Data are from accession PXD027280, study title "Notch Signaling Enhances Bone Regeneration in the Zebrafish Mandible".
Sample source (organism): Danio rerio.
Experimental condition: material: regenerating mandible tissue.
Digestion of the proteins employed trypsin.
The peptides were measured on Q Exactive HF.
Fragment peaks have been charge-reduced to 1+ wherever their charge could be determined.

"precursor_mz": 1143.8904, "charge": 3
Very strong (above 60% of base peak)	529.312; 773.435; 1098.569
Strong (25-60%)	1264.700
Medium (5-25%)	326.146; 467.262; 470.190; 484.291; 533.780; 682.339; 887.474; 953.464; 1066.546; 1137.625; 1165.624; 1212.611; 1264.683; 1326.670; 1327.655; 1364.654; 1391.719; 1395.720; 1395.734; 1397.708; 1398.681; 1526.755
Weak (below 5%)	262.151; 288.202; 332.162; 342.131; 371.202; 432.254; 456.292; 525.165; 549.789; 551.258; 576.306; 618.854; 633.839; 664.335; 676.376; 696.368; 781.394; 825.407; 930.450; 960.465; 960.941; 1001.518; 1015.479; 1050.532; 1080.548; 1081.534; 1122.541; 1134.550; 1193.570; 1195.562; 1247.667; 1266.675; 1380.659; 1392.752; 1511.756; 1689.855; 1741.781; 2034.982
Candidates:
1. K[Carbamidomethyl]QGIPDEQIVVMMYDDIANNPNNPFPGSIR, 0.60
2. [Carbamidomethyl]-KQGIPDEQIVVMMYDDIANNPNNPFPGSIR, 0.10
3. something else, 0.30
Neutral mass: 3428.649 Da
Explained peaks for the leading candidate: 288.202 (y2) | 432.254 (y4) | 529.312 (y5) | 676.376 (y6) | 773.435 (y7) | 887.474 (y8) | 1001.518 (y9) | 1098.569 (y10) | 549.789 (y10²⁺) | 1212.611 (y11) | 1326.670 (y12) | 1397.708 (y13) | 371.202 (b3) | 484.291 (b4) | 696.368 (b6) | 825.407 (b7) | 953.464 (b8) | 1066.546 (b9) | 533.780 (b9²⁺) | 1165.624 (b10) | 1264.683 (b11) | 1395.734 (b12) | 1526.755 (b13) | 1689.855 (b14) | 960.465 (b16²⁺) | 1080.548 (y10-H2O) | 1081.534 (y10-NH3) | 1195.562 (y11-NH3) | 1380.659 (y13-NH3) | 467.262 (b4-NH3) | 1247.667 (b11-NH3) | 456.292 (a4) | 1137.625 (a10) | 326.146 (internal NNP) | 342.131 (internal PDE) | 470.190 (internal PDEQ) | 525.165 (internal MYDD) | 682.339 (internal PDEQIV)